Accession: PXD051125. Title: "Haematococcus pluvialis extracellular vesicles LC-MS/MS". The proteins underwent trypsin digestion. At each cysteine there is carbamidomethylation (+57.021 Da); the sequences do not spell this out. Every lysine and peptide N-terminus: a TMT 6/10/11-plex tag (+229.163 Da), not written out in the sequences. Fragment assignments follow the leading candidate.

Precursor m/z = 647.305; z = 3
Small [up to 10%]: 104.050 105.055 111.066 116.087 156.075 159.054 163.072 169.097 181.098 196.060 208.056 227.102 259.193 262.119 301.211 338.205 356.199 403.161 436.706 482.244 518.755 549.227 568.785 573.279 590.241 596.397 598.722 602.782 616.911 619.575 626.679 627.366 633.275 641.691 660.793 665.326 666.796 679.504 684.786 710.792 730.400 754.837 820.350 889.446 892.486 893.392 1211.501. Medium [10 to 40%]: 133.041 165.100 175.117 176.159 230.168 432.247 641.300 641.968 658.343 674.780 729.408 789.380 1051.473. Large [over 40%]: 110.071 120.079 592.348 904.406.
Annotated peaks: 592.348 = y(3) | 729.408 = y(4) | 889.446 = y(5) | 518.755 = y(6)++ | 754.837 = y(10)++ | 820.350 = y(11)++ | 301.211 = b(1) | 432.247 = b(2) | 658.343 = b(4) | 789.380 = b(5) | 904.406 = b(6) | 1051.473 = b(7) | 1211.501 = b(8) | 674.780 = b(9)++ | 356.199 = y(4)-H2O++ | 436.706 = y(5)-NH3++ | 633.275 = y(8)-NH3++ | 641.300 = precursor-H2O+++ | 227.102 = internal PE | 110.071 = immonium H | 120.079 = immonium F | 133.041 = immonium C(cam) | 230.168 = intact tag
Peptide matches:
- AMPEMDFCHSEK (0.99)
Calculated monoisotopic mass: 1938.9044 Da; Intensity explained: 64%; Cleavages seen: 8 of 11; Protein: Ferritin (HaLaN_13617, A0A699Z3B0); Residues: 97-108